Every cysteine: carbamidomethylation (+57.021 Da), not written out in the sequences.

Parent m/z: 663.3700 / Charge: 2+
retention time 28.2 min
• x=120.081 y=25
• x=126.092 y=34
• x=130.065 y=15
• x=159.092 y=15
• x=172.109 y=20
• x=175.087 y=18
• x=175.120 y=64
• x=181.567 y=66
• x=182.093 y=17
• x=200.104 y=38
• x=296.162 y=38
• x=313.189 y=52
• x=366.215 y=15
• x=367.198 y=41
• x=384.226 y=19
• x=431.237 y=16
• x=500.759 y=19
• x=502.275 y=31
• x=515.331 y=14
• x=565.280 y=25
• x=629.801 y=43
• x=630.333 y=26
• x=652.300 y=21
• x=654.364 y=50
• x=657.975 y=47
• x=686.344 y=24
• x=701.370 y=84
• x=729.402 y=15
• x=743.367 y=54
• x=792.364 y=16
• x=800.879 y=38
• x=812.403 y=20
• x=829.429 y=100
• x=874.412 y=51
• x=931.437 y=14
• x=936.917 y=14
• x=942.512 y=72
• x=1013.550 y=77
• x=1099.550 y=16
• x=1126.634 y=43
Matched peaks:
175.120 y1 +R
431.237 y3 +QQ
502.275 y4 +A
630.333 y5 +Q
701.370 y6 +A
829.429 y7 +Q
942.512 y8 +L
1013.550 y9 +A
1126.634 y10 +L
200.104 b2 +QA
313.189 b3 +L
384.226 b4 +A
812.403 y7-NH3
182.093 b2-H2O
296.162 b3-NH3
366.215 b4-H2O
367.198 b4-NH3
172.109 a2
654.364 precursor-H2O²⁺
Proposed sequence: QALALQAQAQQR
Confidence: 99%
Alternative assignments: none
Formula: C55H96N20O18 | Precursor mass error: +3.2 ppm | Intensity explained: 59% | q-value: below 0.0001 | Organism: Saccharomyces cerevisiae | Observed mass: 1324.725 Da | Stretches of unproven order: Q1-A2

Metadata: The sample under study is from Saccharomyces cerevisiae. Experimental condition: material: cells; medium: medium lacking leucine and uracil. Digestion of the proteins employed trypsin. Which instrument and fragmentation? Orbitrap Eclipse and HCD.